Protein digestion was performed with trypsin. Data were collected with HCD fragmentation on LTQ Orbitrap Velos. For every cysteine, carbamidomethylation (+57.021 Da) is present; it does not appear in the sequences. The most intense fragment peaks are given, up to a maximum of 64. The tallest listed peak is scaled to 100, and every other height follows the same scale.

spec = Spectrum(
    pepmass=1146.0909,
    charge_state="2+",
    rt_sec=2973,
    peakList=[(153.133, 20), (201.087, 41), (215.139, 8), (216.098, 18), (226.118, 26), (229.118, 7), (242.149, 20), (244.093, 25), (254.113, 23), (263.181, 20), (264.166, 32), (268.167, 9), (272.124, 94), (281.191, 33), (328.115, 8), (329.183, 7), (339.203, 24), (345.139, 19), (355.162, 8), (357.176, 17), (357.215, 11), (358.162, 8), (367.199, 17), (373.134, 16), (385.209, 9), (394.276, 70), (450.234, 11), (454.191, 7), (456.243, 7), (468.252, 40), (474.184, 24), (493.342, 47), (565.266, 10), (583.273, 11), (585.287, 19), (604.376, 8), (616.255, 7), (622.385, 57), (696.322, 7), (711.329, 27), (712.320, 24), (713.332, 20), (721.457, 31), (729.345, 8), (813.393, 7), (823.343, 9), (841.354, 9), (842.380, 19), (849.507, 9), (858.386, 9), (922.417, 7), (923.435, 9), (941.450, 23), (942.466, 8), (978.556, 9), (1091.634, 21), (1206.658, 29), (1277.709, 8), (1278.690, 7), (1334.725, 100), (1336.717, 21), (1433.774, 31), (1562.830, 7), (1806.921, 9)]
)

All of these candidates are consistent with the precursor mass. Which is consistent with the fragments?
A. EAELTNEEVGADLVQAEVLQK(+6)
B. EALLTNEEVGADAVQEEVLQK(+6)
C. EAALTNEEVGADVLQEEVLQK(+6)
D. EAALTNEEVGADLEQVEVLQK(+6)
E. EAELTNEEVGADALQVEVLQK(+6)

Pick D, EAALTNEEVGADLEQVEVLQK(+6).

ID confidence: high
Peaks accounted for: 153.133 y1, 201.087 b2, 215.139 internal LT, 216.098 internal TN, 229.118 internal EV, 242.149 internal LQ, 244.093 internal NE, 254.113 b3-18, 263.181 y2-18, 264.166 y2-17, 272.124 b3, 281.191 y2, 329.183 internal LTN, 345.139 internal TNE, 357.176 internal EQV, 357.215 a4, 358.162 internal EEV, 367.199 b4-18, 373.134 internal NEE, 385.209 b4, 394.276 y3, 456.243 internal QVEV, 468.252 b5-18, 474.184 internal TNEE, 493.342 y4, 583.273 b6-17, 604.376 y5-18, 622.385 y5, 711.329 b7-18, 712.320 b7-17, 721.457 y6, 729.345 b7, 841.354 b8-17, 849.507 y7, 858.386 b8, 978.556 y8, 1091.634 y9, 1206.658 y10, 1277.709 y11, 1334.725 y12, 1433.774 y13, 1562.830 y14